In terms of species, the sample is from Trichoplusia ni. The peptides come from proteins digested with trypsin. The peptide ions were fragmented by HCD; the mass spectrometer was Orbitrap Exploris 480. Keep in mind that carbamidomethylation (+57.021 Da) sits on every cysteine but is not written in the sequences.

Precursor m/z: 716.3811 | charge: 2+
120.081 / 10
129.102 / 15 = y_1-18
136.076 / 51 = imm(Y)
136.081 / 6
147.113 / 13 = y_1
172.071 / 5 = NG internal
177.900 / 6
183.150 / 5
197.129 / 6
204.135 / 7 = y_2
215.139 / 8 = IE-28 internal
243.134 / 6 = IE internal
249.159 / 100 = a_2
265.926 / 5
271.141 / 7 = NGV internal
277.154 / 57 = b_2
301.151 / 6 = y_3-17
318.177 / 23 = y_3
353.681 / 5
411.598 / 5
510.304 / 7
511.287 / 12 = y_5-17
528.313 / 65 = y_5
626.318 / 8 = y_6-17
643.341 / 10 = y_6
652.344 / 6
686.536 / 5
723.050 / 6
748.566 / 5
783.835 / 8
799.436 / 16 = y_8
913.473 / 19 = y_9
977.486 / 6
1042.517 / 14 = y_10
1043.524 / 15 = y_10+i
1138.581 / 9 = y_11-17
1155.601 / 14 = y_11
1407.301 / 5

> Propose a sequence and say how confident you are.
YIIENGVDPINGK - very strong

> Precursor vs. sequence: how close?
The computed m/z is 716.3775; the error is therefore +5.0 ppm.

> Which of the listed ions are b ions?
b2.

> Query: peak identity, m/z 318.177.
The ion observed at m/z 318.177 is y_3. It represents the last 3 residues (NGK), charge 1+.

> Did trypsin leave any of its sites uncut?
Zero missed sites.